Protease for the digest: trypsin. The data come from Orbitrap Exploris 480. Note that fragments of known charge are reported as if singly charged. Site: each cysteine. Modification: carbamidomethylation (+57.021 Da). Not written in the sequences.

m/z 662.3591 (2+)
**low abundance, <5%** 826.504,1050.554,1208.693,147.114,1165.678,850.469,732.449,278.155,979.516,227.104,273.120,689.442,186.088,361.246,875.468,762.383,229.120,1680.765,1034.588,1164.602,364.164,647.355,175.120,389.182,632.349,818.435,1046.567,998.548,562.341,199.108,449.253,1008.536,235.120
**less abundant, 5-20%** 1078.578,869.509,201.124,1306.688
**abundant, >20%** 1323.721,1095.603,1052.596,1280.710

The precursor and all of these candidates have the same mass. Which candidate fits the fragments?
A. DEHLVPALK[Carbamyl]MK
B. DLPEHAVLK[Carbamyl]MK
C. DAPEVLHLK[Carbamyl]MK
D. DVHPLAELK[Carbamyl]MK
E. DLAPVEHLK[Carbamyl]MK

B, that is, DLPEHAVLK[Carbamyl]MK. Tally of matched b and y ions: 8 for A, 13 for B, 8 for C, 8 for D and 10 for E.

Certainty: fairly confident, 90%
Annotation: prec (1323.721), y9 (1095.603), y9-NH3 (1078.578), y7 (869.509), a2 (201.124), y10 (1208.693), y1 (147.114), y6 (732.449), y2 (278.155), b8 (875.468), b7 (762.383), b2 (229.120), internal-PEH (364.164), internal-PEHAVL (647.355), b9 (1046.567), y8 (998.548), y4 (562.341), y3 (449.253)